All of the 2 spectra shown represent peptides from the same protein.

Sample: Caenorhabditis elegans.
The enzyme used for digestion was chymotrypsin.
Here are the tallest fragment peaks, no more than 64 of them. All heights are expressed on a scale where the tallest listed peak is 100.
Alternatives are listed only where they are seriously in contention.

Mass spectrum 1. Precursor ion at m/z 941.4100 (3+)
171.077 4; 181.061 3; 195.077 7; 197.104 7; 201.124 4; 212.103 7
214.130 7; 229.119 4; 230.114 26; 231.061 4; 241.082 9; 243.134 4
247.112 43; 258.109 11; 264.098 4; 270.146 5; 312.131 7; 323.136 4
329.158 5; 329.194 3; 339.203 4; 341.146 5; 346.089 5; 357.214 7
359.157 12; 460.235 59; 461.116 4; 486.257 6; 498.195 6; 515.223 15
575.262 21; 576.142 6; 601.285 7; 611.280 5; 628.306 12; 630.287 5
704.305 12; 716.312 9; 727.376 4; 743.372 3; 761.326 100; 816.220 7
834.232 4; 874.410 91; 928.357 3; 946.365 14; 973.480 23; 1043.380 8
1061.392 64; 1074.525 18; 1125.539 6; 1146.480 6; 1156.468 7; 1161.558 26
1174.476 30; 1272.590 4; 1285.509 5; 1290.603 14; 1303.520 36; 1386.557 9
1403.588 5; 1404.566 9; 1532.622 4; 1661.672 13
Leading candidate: KVEEDDDDDLETQESTVIGEDGRPM [99%]
Annotated peaks:
247.112 y2 +PM
460.235 y4 +GR
575.262 y5 +D
704.305 y6 +E
761.326 y7 +G
874.410 y8 +I
973.480 y9 +V
1074.525 y10 +T
1161.558 y11 +S
1290.603 y12 +E
357.214 b3 +KVE
486.257 b4 +E
601.285 b5 +D
716.312 b6 +D
946.365 b8 +DD
1061.392 b9 +D
1174.476 b10 +L
1303.520 b11 +E
1404.566 b12 +T
1532.622 b13 +Q
1661.672 b14 +E
1272.590 y12-H2O
339.203 b3-H2O
928.357 b8-H2O
1043.380 b9-H2O
1156.468 b10-H2O
1285.509 b11-H2O
1386.557 b12-H2O
1146.480 a10
201.124 int(TV)
212.103 int(TQ-H2O)
214.130 int(GR)
229.119 int(VE)
230.114 int(TQ)
231.061 int(DD)
243.134 int(LE)
258.109 int(QE)
329.158 int(DGR)
341.146 int(ETQ-H2O)
346.089 int(DDD)
359.157 int(ETQ)
461.116 int(DDDD)

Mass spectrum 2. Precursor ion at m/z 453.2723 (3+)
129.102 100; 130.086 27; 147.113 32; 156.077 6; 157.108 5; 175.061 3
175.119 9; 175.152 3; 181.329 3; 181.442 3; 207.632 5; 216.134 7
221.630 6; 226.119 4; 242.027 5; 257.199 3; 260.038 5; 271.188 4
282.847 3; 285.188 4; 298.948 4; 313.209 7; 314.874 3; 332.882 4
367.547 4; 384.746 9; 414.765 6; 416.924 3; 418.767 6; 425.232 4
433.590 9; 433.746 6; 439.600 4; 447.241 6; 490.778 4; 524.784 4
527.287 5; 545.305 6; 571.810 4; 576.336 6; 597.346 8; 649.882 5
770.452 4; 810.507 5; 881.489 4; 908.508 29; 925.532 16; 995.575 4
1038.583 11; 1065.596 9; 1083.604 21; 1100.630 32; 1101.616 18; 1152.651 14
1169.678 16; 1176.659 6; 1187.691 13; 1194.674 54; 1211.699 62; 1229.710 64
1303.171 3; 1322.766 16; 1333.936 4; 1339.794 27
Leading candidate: RREIVRDASKK [99%]
Annotated peaks:
147.113 y1 +K
313.209 b2 +RR
157.108 b2(2+)
221.630 b3(2+) +E
810.507 b6 +IVR
925.532 b7 +D
1083.604 b9 +AS
1211.699 b10 +K
129.102 y1-H2O
130.086 y1-NH3
257.199 y2-H2O
908.508 b7-NH3
1065.596 b9-H2O
1194.674 b10-NH3
597.346 b10-H2O(2+)

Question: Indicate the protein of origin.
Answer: Protein isy-1 (isy-1, Q20716).

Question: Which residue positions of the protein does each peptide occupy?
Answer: RREIVRDASKK (47-57), KVEEDDDDDLETQESTVIGEDGRPM (212-236).

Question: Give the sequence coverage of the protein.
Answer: 13%, that is 36 of 267 residues.